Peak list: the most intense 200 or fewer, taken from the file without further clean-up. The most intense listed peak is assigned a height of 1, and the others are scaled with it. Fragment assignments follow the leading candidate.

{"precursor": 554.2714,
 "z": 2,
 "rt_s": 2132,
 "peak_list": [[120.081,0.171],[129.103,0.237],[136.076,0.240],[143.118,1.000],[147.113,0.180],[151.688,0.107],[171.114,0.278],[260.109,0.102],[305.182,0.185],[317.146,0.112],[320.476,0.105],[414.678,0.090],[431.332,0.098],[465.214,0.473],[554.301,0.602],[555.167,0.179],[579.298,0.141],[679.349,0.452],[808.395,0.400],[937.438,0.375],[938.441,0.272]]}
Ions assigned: 147.113 y1 | 305.182 y3 | 465.214 y4 | 679.349 y6 | 808.395 y7 | 937.438 y8 | 171.114 b2 | 129.103 y1-H2O | 143.118 a2 | 938.441 y8 isotope
Leading candidate: GLEETIC[Carbamidomethyl]SAK
ID confidence: high
Elemental formula: C45H78N12O18S
Theoretical neutral mass: 1106.5278 Da
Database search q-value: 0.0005

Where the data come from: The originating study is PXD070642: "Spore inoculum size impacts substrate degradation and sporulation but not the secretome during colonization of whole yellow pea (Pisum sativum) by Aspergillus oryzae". Species in the dataset: Lathyrus oleraceus and Aspergillus oryzae RIB40. Recorded for this sample: material: aqueous extract of colonized pea; time: 7 days; medium: whole yellow pea (solid-state fermentation). The sample was digested using trypsin. The instrument used was Orbitrap Exploris 480.